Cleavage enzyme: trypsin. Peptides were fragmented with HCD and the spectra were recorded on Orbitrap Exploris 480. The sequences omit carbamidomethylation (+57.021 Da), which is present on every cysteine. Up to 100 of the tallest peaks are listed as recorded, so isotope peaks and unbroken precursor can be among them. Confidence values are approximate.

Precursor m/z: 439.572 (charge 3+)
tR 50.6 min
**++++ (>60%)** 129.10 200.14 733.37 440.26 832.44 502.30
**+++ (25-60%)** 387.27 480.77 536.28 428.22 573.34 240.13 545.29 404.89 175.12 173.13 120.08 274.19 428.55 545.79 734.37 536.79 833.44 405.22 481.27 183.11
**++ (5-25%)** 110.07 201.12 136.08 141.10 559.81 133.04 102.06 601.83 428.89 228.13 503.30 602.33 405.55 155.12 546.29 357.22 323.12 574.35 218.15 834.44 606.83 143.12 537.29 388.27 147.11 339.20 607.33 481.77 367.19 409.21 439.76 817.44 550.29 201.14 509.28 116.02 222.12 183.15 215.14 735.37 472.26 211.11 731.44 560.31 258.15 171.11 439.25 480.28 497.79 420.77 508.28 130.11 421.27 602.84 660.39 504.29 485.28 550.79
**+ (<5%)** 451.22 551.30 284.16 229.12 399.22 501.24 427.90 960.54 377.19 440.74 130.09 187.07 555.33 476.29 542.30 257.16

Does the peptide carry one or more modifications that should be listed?
Nope.

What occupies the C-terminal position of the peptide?
Arginine [R].

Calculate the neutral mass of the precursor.
The m/z less the proton mass (1.00728), all multiplied by 3, is 1315.694 Da.

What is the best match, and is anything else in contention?
NLEKVCADLVR
Probability: 0.99

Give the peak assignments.
ion	m/z
y1	175.12
y2	274.19
y3	387.27
y4	502.30
y5	573.34
y6	733.37
y6(2+)	367.19
y7	832.44
y8	960.54
y8(2+)	480.77
y9(2+)	545.29
y10(2+)	601.83
b2	228.13
b4	485.28
y2-NH3	257.16
y8-NH3(2+)	472.26
y9-H2O(2+)	536.28
b2-NH3	211.11
b5-NH3(2+)	284.16
a2	200.14
internal AD	187.07
internal DL-CO	201.12
internal DL	229.12
internal EK-H2O	240.13
internal EK	258.15
internal EKV-H2O	339.20
internal EKV	357.22
immonium E	102.06
immonium C(cam)	133.04
a2+i	201.14
y3+i	388.27
y8(2+)+i	481.27
y8(2+)+2i	481.77
y4+i	503.30
y9-H2O(2+)+i	536.79
y9-H2O(2+)+2i	537.29
y9(2+)+i	545.79
y9(2+)+2i	546.29
y10(2+)+i	602.33
y10(2+)+2i	602.84
y6+i	734.37
y6+2i	735.37
y7+i	833.44
y7+2i	834.44

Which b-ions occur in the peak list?
b2 and b4.